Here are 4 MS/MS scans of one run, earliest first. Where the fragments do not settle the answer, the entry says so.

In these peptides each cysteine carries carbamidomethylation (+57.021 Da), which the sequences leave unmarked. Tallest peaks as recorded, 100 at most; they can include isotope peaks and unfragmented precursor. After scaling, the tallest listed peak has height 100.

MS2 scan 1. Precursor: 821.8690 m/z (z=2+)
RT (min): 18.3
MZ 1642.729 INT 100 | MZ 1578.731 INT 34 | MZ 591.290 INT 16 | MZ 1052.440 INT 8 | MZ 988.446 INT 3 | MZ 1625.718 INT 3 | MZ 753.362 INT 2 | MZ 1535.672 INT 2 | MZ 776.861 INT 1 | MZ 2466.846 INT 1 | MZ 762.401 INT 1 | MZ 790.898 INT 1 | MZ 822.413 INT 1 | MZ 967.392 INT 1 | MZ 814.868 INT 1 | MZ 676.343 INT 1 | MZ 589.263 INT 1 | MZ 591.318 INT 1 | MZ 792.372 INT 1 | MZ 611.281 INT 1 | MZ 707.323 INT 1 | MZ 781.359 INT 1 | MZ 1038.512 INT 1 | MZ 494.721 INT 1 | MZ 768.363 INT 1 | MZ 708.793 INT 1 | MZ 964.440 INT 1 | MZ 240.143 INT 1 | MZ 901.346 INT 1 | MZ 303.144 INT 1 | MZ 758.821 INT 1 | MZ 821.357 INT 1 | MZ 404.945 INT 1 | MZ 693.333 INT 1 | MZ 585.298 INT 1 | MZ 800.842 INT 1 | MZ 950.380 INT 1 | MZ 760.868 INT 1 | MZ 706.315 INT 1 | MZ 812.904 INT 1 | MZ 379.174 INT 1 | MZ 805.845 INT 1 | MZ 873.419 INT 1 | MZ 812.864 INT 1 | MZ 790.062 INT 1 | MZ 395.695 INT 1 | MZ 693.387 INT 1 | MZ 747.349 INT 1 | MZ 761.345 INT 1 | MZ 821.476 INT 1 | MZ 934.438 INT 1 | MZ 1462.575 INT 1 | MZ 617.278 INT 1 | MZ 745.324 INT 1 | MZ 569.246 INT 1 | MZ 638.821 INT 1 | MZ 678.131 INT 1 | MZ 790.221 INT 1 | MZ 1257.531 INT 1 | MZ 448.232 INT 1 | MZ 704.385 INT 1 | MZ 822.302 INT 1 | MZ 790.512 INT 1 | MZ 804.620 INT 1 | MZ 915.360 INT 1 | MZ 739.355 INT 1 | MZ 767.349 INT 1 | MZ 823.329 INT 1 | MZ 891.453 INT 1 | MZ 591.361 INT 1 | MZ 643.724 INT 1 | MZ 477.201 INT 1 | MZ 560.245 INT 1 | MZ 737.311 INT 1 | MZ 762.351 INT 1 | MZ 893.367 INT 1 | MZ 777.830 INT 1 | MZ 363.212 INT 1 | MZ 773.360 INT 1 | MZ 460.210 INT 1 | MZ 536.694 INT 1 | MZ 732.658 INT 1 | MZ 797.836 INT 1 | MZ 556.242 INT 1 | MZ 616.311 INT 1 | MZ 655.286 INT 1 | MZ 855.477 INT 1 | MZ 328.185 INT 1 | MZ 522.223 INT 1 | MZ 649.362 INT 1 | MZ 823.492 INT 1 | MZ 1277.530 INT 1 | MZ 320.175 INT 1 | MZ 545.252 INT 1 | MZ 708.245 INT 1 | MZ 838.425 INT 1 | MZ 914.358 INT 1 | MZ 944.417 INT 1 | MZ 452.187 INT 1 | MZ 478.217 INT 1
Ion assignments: 591.290 is y5, 706.315 is y6, 967.392 is y8, 320.175 is b2, 448.232 is b3, 676.343 is b5, 395.695 is b6(2+), 1052.440 is b8, 950.380 is y8-NH3, 589.263 is y10-H2O(2+), 303.144 is b2-NH3, 560.245 is b4-NH3, 773.360 is b6-NH3, 873.419 is b7-CH4SO, 460.210 is b7-H2O(2+), 988.446 is b8-CH4SO, 812.864 is p-H2O(2+), 1642.729 is p
Best match: YRQEVNM(ox)DPMSTR - low, 60%
Precursor neutral mass: 1641.723 Da

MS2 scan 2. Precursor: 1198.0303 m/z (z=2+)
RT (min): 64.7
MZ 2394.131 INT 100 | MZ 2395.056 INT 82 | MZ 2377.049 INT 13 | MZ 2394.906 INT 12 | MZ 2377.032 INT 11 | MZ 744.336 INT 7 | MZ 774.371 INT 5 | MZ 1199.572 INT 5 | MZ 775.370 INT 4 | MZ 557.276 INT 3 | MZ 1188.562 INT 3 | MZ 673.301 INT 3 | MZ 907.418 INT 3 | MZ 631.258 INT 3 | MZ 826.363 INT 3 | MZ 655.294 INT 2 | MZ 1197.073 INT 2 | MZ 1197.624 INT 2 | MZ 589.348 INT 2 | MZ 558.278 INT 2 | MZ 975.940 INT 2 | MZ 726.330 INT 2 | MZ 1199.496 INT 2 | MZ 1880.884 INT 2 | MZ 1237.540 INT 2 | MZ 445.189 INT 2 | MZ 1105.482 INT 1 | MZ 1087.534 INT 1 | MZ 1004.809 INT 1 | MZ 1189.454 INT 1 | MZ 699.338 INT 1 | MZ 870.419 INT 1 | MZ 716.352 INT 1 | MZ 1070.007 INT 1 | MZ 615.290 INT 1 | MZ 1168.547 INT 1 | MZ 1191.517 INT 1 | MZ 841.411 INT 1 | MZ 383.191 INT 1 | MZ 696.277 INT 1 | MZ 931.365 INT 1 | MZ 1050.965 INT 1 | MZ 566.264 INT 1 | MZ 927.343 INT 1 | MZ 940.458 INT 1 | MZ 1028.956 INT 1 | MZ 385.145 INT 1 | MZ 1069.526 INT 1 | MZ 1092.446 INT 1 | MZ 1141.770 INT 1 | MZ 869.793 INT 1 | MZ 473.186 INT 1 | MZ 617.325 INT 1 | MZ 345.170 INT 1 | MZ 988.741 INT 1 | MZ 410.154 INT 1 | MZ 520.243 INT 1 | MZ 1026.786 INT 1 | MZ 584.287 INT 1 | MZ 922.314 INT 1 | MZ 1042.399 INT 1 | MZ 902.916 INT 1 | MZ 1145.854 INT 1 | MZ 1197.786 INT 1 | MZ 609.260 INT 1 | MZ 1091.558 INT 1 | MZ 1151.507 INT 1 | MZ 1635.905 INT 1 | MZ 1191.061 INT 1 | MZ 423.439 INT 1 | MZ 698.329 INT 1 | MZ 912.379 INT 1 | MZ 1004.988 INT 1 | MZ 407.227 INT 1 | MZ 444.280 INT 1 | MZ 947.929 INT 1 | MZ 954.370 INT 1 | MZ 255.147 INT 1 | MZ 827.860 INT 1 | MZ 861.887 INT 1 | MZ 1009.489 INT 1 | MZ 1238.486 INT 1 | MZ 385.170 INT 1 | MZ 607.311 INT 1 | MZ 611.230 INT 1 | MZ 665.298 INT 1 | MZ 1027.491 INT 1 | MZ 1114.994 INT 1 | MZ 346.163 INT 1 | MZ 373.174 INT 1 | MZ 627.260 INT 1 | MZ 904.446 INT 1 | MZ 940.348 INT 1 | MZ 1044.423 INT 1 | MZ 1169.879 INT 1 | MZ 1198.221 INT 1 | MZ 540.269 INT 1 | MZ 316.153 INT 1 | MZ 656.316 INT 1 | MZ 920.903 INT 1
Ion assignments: 774.371 is y8, 1237.540 is y12, 826.363 is y16(2+), 861.887 is y17(2+), 975.940 is y19(2+), 316.153 is b3, 445.189 is b4, 673.301 is b6, 744.336 is b7, 940.458 is b9, 1027.491 is b10, 540.269 is b5-H2O, 655.294 is b6-H2O, 726.330 is b7-H2O, 1009.489 is b10-H2O, 2395.056 is p, 775.370 is y8 M+1
Best match: SVEEIDAPVSMANMM(ox)PETSAGGR - very low, 30%; else SVEEIDAPVSMANM(ox)MPETSAGGR - very low, 30%
Positional isomers that this scan does not fully resolve.
Precursor neutral mass: 2394.046 Da

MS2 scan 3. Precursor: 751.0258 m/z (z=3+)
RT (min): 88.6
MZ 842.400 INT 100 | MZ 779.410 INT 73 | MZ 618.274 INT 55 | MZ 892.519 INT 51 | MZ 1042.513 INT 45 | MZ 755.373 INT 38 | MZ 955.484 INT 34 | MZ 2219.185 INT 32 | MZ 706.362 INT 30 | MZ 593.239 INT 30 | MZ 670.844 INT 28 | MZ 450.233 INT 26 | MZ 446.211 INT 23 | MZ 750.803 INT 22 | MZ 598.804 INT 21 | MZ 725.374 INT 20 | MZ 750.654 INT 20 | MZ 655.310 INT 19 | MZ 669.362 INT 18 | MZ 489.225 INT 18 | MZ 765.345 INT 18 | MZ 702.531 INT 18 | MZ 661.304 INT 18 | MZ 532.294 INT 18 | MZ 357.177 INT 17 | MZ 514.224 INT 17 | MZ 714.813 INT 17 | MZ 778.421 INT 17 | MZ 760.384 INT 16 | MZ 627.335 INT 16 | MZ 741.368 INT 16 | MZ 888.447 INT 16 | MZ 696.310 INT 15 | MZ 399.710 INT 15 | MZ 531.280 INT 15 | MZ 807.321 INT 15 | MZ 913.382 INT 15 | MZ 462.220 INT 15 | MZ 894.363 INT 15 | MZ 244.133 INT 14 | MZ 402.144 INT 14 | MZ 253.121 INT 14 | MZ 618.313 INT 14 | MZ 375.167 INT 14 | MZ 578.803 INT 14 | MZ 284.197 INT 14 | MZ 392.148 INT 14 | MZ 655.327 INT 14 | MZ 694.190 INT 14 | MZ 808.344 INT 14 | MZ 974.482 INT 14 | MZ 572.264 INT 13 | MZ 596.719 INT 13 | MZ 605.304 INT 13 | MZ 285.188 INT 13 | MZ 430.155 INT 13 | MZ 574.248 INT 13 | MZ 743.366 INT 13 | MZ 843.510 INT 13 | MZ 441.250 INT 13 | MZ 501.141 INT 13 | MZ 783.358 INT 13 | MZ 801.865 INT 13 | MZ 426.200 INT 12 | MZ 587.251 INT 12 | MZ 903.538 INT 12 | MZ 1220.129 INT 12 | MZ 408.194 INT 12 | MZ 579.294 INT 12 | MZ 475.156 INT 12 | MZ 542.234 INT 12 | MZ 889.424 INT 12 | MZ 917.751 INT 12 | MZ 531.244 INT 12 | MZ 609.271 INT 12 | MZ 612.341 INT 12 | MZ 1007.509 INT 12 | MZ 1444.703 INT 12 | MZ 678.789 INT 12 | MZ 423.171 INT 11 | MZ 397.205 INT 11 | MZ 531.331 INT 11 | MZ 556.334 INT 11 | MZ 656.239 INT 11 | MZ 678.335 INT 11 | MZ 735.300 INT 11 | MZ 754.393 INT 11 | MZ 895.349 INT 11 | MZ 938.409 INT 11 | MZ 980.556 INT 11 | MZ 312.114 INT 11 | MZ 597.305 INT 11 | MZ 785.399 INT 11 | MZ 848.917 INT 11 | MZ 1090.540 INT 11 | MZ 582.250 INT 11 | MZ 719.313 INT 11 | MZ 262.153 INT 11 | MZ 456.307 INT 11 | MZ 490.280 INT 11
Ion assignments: 450.233 is y4, 597.305 is y5, 755.373 is y7, 842.400 is y8, 955.484 is y9, 1042.513 is y10, 974.482 is y18(2+), 618.274 is b6, 765.345 is b7, 579.294 is y5-H2O, 618.313 is y12-NH3(2+), 894.363 is b8-H2O, 895.349 is b8-NH3, 408.194 is IFM(ox) internal
Best match: SSESNIFM(ox)SPISISSAFAMTK - fairly high, 90%
Modifications: oxidation on M8
Elemental formula: C97H155N23O34S2
Precursor neutral mass: 2250.056 Da

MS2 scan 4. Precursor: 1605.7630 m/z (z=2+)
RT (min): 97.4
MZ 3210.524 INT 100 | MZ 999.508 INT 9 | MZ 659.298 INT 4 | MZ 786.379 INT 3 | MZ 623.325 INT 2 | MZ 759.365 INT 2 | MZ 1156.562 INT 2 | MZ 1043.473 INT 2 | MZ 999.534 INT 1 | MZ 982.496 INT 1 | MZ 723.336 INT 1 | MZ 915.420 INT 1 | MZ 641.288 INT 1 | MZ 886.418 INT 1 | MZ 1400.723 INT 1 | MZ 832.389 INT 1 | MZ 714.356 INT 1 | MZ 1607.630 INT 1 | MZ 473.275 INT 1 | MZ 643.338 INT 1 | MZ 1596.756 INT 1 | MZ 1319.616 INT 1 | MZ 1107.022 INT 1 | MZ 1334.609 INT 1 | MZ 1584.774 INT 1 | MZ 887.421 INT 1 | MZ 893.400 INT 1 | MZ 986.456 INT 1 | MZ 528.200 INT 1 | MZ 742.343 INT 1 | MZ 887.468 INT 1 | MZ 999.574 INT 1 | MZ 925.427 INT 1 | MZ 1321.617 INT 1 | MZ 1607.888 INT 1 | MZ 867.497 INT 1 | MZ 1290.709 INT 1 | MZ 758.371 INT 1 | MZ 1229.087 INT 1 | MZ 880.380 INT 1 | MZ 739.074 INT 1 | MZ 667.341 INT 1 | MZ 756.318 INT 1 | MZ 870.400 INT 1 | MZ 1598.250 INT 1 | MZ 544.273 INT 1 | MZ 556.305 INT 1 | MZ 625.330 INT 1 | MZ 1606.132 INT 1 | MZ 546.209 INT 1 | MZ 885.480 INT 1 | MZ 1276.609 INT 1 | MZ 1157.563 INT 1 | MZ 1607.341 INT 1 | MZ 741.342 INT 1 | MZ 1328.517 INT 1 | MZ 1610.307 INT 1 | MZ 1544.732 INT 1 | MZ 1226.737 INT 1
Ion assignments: 786.379 is y6, 915.420 is y7, 986.456 is y8, 1043.473 is y9, 1156.562 is y10, 1319.616 is y11, 1276.609 is y22(2+), 546.209 is b5, 659.298 is b6, 758.371 is b7, 886.418 is b8, 999.508 is b9, 1544.732 is b14, 528.200 is b5-H2O, 641.288 is b6-H2O, 741.342 is b7-NH3, 1596.756 is p-H2O(2+), 3210.524 is p, 887.421 is b8 M+1, 1157.563 is y10 M+1
Best match: DSTQNLVQLPMTTDSFLYLGAEYM(ox)STIR - fairly high, 90%
Modifications: oxidation on M24
Elemental formula: C140H220N34O48S2
Precursor neutral mass: 3209.511 Da

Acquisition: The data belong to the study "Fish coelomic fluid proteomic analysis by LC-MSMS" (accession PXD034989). The peptides result from digestion with trypsin. Instrument: timsTOF Pro.